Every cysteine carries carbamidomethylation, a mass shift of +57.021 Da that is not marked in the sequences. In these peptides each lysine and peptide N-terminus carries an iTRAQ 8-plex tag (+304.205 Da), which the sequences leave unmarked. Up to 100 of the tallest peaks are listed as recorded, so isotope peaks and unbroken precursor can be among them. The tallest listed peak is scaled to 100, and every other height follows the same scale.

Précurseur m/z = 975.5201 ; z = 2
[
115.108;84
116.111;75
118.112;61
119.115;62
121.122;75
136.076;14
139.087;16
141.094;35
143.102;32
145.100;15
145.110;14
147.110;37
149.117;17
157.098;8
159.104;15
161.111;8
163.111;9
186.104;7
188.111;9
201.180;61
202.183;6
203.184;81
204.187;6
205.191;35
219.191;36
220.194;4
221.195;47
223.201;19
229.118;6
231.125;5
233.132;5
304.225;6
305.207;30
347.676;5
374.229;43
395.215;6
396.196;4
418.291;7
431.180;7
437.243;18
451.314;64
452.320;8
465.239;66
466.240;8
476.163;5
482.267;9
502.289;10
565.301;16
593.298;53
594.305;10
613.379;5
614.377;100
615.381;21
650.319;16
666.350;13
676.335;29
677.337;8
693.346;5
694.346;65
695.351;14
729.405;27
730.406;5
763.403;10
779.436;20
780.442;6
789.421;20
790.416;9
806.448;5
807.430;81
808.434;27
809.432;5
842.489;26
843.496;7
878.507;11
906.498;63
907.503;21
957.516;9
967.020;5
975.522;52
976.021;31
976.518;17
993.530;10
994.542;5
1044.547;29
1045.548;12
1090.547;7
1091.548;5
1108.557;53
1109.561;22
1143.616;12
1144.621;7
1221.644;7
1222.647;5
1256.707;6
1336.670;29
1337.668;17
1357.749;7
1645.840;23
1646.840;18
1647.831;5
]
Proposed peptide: CQTLVSDIDYK
How sure: confident, 99%
Mods: only the fixed ones
Elemental formula: C71[13C]14H140N20[15N]2O27S
Calculated monoisotopic mass: 1949.0389 Da
Matched intensity: 67%
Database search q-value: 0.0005
Annotation: y2 (614.377) | reporter (115.108) | b4 (807.430) | reporter (121.122) | reporter (116.111) | b1 (465.239) | b3 (694.346) | y1 (451.314) | b5 (906.498) | reporter (119.115) | reporter (118.112) | b2 (593.298) | b7 (1108.557) | prec^2 (975.522) | prec^2 iso1 (976.021) | y6 (1044.547) | b3-H2O (676.335) | b9 (1336.670) | b4 iso1 (808.434) | y3 (729.405) | y4 (842.489) | b7 iso1 (1109.561) | b5 iso1 (907.503) | y2 iso1 (615.381) | b4-H2O (789.421) | a4 (779.436) | a1 (437.243) | b9 iso1 (1337.668) | prec^2 iso2 (976.518) | a2 (565.301) | b3 iso1 (695.351) | immonium Y (136.076) | a3 (666.350) | y6 iso1 (1045.548) | y7 (1143.616) | a5 (878.507) | b6 (993.530) | b2 iso1 (594.305) | y5 (957.516) | b1 iso1 (466.240) | y1 iso1 (452.320) | b3-H2O iso1 (677.337) | b8 (1221.644) | y7 iso1 (1144.621) | b7-H2O (1090.547) | y4 iso1 (843.496) | y9 (1357.749) | y8 (1256.707) | internal-DI (229.118) | a4 iso1 (780.442) | y3 iso1 (730.406) | b8 iso1 (1222.647) | b7-H2O iso1 (1091.548) | b6 iso1 (994.542) | b4 iso2 (809.432)

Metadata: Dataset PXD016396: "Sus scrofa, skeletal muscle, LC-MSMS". Material from Sus scrofa domesticus was analysed. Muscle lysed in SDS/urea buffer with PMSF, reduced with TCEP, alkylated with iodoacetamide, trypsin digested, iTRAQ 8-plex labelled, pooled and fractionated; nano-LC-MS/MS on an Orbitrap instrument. Sample details: run type: fraction series; strain: Duroc x Landrace x Large White crossbred; material: longissimus dorsi skeletal muscle; multiplexed diets: control (1.31% lysine), lysine deficiency (0.83% lysine), lysine rescue, pooled reference; fraction: 10. The proteins were cleaved with trypsin. Spectra were recorded on Orbitrap Fusion using HCD fragmentation.